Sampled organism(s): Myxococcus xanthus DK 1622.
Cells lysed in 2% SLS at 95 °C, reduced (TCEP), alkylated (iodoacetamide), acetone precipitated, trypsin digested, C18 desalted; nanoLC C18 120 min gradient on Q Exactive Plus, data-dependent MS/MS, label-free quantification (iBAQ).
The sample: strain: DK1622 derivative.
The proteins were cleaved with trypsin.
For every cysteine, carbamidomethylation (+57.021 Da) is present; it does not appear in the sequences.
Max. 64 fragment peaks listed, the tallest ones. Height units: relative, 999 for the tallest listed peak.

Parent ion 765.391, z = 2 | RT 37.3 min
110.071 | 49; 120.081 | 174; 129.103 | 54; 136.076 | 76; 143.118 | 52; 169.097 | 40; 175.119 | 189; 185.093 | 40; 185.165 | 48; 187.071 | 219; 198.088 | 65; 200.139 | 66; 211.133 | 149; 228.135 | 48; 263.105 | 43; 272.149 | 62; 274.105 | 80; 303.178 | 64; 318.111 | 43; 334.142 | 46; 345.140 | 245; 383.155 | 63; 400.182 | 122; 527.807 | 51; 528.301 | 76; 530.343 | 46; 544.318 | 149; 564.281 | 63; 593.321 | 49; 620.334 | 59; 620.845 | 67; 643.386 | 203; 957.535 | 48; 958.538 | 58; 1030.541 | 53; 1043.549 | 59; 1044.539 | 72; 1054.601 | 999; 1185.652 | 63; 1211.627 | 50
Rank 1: ASGEMPSNIVAAVQR (prob. 99%)
Monoisotopic mass: 1528.7668 Da | Share of listed intensity explained: 64% | From protein: Lipoprotein (MXAN_2200, Q1DAA1) | Protein positions: 221-235 | Residues the ladder does not order: A1-E4, S7-I9, A11-V13
Assigned peaks:
y_1+: 175.119
y_2+: 303.178
y_5+: 544.318
y_6+: 643.386
y_9+: 957.535
y_10+: 1054.601
y_10++: 527.807
y_11+: 1185.652
y_11++: 593.321
b_4+: 345.140
b_3-H2O+: 198.088
int(PS): 185.093
int(GE): 187.071
int(NI-CO): 200.139
int(NI): 228.135
int(SGE): 274.105
int(GEM): 318.111
y_9+ M+1: 958.538